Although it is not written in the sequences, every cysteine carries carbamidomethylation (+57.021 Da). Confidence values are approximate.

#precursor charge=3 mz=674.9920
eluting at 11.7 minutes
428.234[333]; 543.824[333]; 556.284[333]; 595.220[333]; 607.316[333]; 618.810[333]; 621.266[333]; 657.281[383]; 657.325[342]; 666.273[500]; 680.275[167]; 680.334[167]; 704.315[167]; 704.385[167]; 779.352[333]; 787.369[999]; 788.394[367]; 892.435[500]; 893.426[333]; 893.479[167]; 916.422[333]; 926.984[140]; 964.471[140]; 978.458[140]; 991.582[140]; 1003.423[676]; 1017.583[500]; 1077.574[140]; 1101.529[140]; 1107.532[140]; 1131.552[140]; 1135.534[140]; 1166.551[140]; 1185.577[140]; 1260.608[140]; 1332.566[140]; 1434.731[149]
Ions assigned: 787.369 = y7, 916.422 = y8, 1131.552 = y10, 595.220 = b4, 666.273 = b5, 779.352 = b6, 892.435 = b7, 618.810 = b10++
Candidate: RYCDALLKSEPDNSQAR
Match probability: 0.90
Alternative assignments: none in contention
Mods: only the fixed ones | Molecular formula: C83H135N27O30S | Monoisotopic mass: 2021.9589 Da | Mass error: -2.3 ppm

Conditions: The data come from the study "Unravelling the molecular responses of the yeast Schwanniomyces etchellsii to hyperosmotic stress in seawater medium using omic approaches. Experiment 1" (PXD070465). Sample details: organism: Schwanniomyces etchellsii; strain: CECT 11406; material: yeast cells. The sample was digested using trypsin. The peptides were measured on TripleTOF 6600+.